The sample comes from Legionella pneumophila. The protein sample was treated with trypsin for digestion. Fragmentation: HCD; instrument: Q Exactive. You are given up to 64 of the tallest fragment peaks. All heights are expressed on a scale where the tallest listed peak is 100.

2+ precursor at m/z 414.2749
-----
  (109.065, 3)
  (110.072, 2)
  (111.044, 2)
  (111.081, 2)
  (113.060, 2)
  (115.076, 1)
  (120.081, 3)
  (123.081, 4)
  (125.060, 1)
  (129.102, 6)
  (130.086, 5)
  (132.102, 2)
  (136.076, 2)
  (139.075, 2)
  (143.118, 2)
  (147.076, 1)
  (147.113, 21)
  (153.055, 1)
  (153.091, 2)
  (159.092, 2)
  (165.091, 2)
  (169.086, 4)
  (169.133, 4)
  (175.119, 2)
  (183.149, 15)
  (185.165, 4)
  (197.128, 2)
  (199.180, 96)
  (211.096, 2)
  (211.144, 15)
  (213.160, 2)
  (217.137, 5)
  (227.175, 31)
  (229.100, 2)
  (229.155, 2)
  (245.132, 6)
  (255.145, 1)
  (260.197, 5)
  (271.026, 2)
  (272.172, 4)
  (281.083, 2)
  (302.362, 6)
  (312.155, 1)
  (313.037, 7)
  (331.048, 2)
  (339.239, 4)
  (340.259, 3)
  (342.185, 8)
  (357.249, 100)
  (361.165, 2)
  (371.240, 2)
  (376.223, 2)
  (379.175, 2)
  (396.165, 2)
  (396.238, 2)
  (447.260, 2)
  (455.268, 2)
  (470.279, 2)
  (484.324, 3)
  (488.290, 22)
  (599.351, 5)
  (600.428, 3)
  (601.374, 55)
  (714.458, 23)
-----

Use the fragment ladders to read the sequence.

For precursor m/z 414.2749 and charge 2+: neutral mass 826.535 Da.

Here is the y series, read from the C-terminus and starting from water plus a proton (19.018):
y1 147.113: +128.095 = K
y2 260.197: +113.084 = L/I
y3 357.249: +97.052 = P
y4 488.290: +131.041 = M
y5 601.374: +113.084 = L/I
y6 714.458: +113.084 = L/I
Remaining mass between the last y ion and MH+: 113.08 = L/I

The b ions, taken from the N-terminus, build up from a proton (1.007):
b2 227.175: +226.168 = a mass that would fit L/I + L/I
b3 340.259: +113.084 = L/I

We match the spectrum to LLLMPIK, calculated mass 826.535 Da. Caveat: nothing in these steps tells L from I.

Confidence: 99%
What each peak is:
147.113 y1
260.197 y2
357.249 y3
488.290 y4
601.374 y5
714.458 y6
227.175 b2
340.259 b3
129.102 y1-H2O
130.086 y1-NH3
339.239 y3-H2O
470.279 y4-H2O
199.180 a2
183.149 internal PI-CO
211.144 internal PI
217.137 internal LM-CO
229.100 internal MP
245.132 internal LM
342.185 internal LMP
455.268 internal LLMP